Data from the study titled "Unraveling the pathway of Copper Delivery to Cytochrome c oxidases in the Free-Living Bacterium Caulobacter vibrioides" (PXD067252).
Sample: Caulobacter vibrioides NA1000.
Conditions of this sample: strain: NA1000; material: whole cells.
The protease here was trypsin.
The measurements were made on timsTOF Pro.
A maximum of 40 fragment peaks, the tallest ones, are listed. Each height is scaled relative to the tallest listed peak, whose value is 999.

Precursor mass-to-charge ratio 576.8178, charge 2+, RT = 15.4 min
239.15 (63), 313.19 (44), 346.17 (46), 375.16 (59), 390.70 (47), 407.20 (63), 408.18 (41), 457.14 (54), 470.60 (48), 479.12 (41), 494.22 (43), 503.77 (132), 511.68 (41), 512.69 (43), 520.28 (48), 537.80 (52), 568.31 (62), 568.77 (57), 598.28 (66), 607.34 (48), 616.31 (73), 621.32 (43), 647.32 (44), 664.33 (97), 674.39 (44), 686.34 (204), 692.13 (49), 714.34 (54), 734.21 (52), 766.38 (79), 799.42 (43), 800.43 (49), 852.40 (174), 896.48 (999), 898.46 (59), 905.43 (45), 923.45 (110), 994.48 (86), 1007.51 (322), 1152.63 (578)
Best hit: KQPLAAHMTR
ID confidence: 0.90
PTMs: none; Molecular formula: C49H85N17O13S; Theoretical neutral mass: 1151.6233 Da; Bonds covered: 4 of 9; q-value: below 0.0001; Taxon: Caulobacter vibrioides; Measured neutral mass: 1151.621 Da; Order not fixed by the main ion series: K1-Q2, A5-H7, M8-R10
Fragment assignments:
y8 896.48
p 1152.63
y9-NH3 1007.51
y6 686.34
y9-H2O++ 503.77
y5-NH3 598.28
b2-H2O 239.15
y3 407.20
p-NH3++ 568.31
int(PLAAHM) 621.32
y7 799.42